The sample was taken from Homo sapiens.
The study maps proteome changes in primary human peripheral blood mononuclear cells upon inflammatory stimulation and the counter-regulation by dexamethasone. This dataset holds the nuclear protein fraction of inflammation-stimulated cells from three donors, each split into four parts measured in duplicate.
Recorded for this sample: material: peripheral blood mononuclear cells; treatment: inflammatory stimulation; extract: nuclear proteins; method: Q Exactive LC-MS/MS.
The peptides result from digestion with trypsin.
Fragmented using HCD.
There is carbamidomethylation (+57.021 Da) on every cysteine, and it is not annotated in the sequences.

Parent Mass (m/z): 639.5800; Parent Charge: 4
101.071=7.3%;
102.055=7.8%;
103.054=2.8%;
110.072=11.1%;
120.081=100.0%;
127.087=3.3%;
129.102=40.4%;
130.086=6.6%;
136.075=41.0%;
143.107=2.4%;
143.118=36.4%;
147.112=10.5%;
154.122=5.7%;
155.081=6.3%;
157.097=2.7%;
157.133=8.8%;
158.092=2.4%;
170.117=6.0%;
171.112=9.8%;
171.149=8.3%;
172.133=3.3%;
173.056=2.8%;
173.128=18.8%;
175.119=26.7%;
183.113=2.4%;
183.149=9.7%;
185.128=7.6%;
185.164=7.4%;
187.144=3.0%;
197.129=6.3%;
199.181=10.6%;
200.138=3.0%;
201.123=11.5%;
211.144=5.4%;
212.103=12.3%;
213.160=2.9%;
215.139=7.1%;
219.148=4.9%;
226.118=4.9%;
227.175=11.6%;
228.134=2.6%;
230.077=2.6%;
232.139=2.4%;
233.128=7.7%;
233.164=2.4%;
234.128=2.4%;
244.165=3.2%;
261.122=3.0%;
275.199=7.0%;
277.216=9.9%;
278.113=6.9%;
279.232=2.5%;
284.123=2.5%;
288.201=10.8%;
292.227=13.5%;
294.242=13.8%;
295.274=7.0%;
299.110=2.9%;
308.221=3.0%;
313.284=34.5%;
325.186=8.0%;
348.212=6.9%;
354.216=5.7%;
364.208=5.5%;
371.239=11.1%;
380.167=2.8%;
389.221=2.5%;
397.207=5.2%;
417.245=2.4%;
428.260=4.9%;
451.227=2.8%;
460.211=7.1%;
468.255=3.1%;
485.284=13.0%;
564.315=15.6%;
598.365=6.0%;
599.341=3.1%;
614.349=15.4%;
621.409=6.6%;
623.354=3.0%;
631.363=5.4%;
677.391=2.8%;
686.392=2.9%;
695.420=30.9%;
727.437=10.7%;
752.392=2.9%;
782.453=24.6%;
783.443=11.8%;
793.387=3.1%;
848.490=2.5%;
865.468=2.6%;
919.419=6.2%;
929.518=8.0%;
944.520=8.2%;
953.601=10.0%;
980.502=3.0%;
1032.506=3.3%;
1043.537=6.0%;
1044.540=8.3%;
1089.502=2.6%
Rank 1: GLPYKATENDIYNFFSPLNPVR
Assignment confidence: 0.90
Mods: none
Elemental formula: C119H175N29O34
Theoretical neutral mass: 2554.2856 Da
Precursor error: +2.1 ppm
Share of listed intensity explained: 38%
Backbone bonds with an ion: 8 of 21
Source protein: Heterogeneous nuclear ribonucleoprotein F (HNRNPF, P52597)
Neutral mass: 2554.291 Da
Residues whose order the peaks leave open: G1-L2, P3-F14, P20-V21
Annotated peaks:
mz,ion
102.055,imm E
120.081,imm F
136.075,imm Y
143.118,a2
158.092,y1-NH3
171.112,b2
175.119,y1
325.186,internal PLN
348.212,y6^2
354.216,y3-NH3
371.239,y3
468.255,y4-NH3
485.284,y4
598.365,y5
695.420,y6
782.453,y7
929.518,y8